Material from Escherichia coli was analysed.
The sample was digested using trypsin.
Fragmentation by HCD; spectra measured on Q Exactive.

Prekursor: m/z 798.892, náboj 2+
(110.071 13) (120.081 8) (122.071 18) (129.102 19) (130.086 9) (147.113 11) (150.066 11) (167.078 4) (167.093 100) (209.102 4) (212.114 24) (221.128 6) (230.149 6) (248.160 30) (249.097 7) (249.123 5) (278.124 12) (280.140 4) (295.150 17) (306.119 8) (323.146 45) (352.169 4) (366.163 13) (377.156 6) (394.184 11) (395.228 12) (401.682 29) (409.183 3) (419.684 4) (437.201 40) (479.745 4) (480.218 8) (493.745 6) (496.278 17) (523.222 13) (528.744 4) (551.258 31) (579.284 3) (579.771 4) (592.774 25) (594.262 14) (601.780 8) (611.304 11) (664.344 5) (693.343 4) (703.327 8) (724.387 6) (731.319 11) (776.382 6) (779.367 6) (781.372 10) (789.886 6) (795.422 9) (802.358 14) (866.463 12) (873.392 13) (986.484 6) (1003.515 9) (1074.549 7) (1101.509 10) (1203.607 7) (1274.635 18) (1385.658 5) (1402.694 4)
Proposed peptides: {"H(cam)QAEAHAAIDTFTK": "medium, 70%", "(cam)-HQAEAHAAIDTFTK": "very low, 15%"}
Same sequence; the site is what is uncertain.
Source protein: Transcription termination/antitermination protein NusA (nusA, P0AFF8) | Neutral mass: 1595.769 Da
Matched peaks (first sequence): 147.113 y1+, 248.160 y2+, 395.228 y3+, 496.278 y4+, 611.304 y5+, 724.387 y6+, 795.422 y7+, 866.463 y8+, 1003.515 y9+, 1074.549 y10+, 1203.607 y11+, 1274.635 y12+, 1402.694 y13+, 323.146 b2+, 394.184 b3+, 523.222 b4+, 594.262 b5+, 731.319 b6+, 802.358 b7+, 401.682 b7++, 873.392 b8+, 437.201 b8++, 986.484 b9+, 493.745 b9++, 1101.509 b10+, 551.258 b10++, 601.780 b11++, 129.102 y1-H2O+, 130.086 y1-NH3+, 230.149 y2-H2O+, 1385.658 y13-NH3+, 693.343 y13-NH3++, 306.119 b2-NH3+, 377.156 b3-NH3+, 592.774 b11-H2O++, 167.093 a1+, 295.150 a2+, 703.327 a6+, 789.886 p-H2O++, 209.102 AH internal, 221.128 TF-CO internal, 249.123 TF internal, 280.140 AHA internal, 409.183 AEAH internal, 110.071 immonium H, 120.081 immonium F